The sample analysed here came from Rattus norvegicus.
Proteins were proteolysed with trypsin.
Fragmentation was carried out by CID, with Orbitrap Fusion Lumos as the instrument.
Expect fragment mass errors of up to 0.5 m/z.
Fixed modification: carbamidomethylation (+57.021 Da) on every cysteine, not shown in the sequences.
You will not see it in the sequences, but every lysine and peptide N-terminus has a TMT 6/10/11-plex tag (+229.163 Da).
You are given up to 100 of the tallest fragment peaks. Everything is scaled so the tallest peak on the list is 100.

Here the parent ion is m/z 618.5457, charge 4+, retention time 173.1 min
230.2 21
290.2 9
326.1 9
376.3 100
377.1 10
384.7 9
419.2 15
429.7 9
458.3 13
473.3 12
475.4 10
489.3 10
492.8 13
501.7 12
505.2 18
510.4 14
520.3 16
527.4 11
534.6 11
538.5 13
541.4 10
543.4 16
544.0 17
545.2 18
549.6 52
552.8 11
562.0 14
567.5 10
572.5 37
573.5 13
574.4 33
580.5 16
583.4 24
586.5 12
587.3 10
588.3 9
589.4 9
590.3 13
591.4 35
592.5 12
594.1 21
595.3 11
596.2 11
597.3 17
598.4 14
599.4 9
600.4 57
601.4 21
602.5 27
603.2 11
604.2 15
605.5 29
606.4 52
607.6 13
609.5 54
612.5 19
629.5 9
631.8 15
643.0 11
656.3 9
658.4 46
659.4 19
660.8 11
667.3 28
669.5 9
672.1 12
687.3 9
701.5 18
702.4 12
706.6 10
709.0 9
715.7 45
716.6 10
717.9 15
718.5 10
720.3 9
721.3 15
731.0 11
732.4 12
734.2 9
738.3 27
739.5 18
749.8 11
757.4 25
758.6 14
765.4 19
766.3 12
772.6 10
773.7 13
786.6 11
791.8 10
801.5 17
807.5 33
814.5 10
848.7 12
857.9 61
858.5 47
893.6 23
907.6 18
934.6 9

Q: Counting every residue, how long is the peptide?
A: 19 residues long.

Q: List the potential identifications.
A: DLSLVTDCMEHALTSCHPR (confidence 98%)

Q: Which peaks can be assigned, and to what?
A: b2 at 458.3 | b3 at 545.2 | y14(3+) at 572.5 | y10(2+) at 604.2 | y5 at 656.3 | b4 at 658.4 | b4 13C at 659.4 | y12(2+) at 749.8 | y6 or b5 at 757.4 | b12(2+) at 801.5 | y13(2+) at 807.5 | y14(2+) or b13(2+) at 857.9 | y15(2+) at 907.6